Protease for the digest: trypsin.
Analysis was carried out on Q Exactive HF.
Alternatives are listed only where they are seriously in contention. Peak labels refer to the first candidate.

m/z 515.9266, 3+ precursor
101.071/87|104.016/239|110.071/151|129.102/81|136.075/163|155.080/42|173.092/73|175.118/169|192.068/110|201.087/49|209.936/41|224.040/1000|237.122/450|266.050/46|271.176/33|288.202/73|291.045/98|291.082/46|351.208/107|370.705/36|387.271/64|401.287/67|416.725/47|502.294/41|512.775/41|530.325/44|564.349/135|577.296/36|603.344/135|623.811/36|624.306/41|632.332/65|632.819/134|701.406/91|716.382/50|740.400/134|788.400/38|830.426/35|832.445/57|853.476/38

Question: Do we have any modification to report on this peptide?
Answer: No, nothing to report.

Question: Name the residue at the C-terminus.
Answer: Arginine [R].

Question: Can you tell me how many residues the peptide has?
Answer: The peptide is 13 residues long.

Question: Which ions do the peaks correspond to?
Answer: y1 at 175.118, y2 at 288.202, y3 at 387.271, y4 at 502.294, y5 at 603.344, y6 at 740.400, y6^2+ at 370.705, y7 at 853.476, y9^2+ at 512.775, y10^2+ at 577.296, y2-17 at 271.176, y11-18^2+ at 632.332, y11-17^2+ at 632.819, a2 at 237.122, imm(Q) at 101.071, imm(H) at 110.071, imm(Y) at 136.075

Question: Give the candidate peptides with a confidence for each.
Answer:
1. TYQEGNLHTDVLR - firm, 99%
Probably co-isolated: AEMHYILR [z=2] - b2 at 201.087, y3 at 401.287, y4 at 564.349, y5 at 701.406, y6 at 832.445